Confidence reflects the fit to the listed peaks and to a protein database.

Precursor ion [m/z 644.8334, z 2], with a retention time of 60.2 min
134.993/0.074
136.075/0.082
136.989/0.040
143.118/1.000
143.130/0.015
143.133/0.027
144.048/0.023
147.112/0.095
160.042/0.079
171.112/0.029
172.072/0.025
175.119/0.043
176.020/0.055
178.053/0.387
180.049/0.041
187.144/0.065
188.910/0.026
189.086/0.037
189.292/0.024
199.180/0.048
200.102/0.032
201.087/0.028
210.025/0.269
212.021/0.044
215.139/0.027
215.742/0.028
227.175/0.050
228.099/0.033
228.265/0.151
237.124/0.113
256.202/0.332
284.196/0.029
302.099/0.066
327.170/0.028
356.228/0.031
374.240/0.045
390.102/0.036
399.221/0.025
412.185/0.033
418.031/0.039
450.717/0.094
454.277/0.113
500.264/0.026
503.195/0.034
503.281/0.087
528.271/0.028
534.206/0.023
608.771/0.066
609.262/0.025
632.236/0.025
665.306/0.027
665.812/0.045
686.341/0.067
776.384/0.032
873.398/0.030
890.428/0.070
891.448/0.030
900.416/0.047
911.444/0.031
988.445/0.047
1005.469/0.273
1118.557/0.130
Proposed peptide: [+57.0215]-ILDNC[+57.0215]IEQVK (very likely, 90%)
Chemical formula: C54H93N15O19S
Monoisotopic mass: 1287.6493 Da
Mass error: +2.3 ppm
Bond coverage: 7 of 9
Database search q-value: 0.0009
Neutral mass: 1287.652 Da
Residues the ladder does not order: C5-I6, Q8-V9
Peak labels: 147.112 is y(1) +K, 374.240 is y(3) +QV, 503.281 is y(4) +E, 776.384 is y(6) +C[+57.0215]I, 890.428 is y(7) +N, 1005.469 is y(8) +D, 1118.557 is y(9) +L, 171.112 is b(1) +[+57.0215]-I, 284.196 is b(2) +L, 399.221 is b(3) +D, 356.228 is y(3)-18, 873.398 is y(7)-17, 988.445 is y(8)-17, 143.118 is a(1), 256.202 is a(2)

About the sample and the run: Species sampled: Temnothorax nylanderi. The protein sample was treated with trypsin for digestion. Instrument and fragmentation method: Q Exactive HF, HCD.